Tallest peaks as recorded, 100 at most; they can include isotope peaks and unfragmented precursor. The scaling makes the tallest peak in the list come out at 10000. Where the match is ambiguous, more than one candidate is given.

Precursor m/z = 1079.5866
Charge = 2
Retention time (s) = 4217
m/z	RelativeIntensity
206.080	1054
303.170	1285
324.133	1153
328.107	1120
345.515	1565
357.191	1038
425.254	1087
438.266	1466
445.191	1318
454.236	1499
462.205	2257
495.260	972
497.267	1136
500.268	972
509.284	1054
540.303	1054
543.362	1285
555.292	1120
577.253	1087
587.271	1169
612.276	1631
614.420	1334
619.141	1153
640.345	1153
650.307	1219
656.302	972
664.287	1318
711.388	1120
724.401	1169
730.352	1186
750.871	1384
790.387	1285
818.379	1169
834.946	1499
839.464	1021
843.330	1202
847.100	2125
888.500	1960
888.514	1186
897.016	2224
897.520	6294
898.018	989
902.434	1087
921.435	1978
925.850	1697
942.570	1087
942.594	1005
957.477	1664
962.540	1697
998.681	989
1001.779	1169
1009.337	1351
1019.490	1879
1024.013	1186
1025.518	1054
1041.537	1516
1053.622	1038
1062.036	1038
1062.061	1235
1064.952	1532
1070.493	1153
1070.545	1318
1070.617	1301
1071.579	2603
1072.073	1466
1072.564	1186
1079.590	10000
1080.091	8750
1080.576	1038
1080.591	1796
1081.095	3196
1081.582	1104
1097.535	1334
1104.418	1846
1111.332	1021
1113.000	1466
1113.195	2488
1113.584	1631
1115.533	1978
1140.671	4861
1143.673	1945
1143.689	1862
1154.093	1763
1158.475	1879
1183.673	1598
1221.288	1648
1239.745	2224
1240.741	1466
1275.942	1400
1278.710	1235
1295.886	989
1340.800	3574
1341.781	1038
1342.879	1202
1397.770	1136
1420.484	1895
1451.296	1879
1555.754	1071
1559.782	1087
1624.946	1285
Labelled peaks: {"445.191": "b4-H2O", "818.379": "b8", "888.500": "y17-NH3++", "897.016": "y17++", "962.540": "y18++", "1079.590": "parent++", "1080.091": "parent++ iso1", "1080.591": "parent++ iso2", "1081.095": "parent++ iso3", "1140.671": "y10", "1239.745": "y11", "1240.741": "y11 iso1", "1340.800": "y12", "1624.946": "y15"}
Rank 1: SFMPANGLTVAQNQVLNLIK
Confidence: possible, 55%
Other candidates: none of these, possible, 45%
Precursor neutral mass: 2157.159 Da

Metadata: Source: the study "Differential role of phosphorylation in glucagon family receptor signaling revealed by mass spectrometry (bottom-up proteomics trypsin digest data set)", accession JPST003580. The sample was taken from Homo sapiens. The sample: strain: FreeStyle 293-F; material: cells; treatment: biotinylated GCGR antagonist; dose: 1 µM; time: 10 min. The proteins were cleaved with trypsin.